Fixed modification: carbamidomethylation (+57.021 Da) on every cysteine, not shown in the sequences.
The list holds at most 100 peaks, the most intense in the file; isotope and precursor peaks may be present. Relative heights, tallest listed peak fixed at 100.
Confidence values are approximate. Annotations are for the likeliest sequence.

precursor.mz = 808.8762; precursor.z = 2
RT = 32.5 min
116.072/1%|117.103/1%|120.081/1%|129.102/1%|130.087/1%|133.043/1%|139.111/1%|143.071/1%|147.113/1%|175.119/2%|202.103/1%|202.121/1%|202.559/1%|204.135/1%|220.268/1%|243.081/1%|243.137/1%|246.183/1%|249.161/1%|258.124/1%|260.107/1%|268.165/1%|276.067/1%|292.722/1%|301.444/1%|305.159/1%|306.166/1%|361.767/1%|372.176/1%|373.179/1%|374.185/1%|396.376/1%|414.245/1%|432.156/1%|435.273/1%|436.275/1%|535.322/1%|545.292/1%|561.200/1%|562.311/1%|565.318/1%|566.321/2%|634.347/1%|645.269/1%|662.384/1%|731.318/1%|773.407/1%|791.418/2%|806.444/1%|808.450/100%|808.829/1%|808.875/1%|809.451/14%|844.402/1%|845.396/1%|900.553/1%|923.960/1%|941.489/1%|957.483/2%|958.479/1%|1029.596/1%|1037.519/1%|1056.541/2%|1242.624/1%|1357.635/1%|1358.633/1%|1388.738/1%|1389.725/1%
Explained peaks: 129.102 [y1-H2O+], 130.087 [y1-NH3+], 133.043 [Imm-C(cam)], 147.113 [y1+], 260.107 [b2+], 432.156 [b4+], 561.200 [b5+], 731.318 [y6+], 808.875 [precursor++], 844.402 [y7+], 957.483 [y8+], 958.479 [y8+ iso1], 1056.541 [y9+], 1242.624 [y11+], 1357.635 [y12+], 1358.633 [y12+ iso1]
Best candidate: VCDGEVLLECTGHK
Certainty: confident
Molecular formula: C66H109N19O24S2 | Monoisotopic mass: 1615.7334 Da | Precursor error: +2.7 ppm | Cleavages seen: 8 of 13 | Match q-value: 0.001 | Observed mass: 1615.738 Da

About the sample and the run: The sample analysed here came from Danio rerio. Sample conditions: material: gastrointestinal tract. The digestion used trypsin. Data were collected with HCD fragmentation on Q Exactive HF.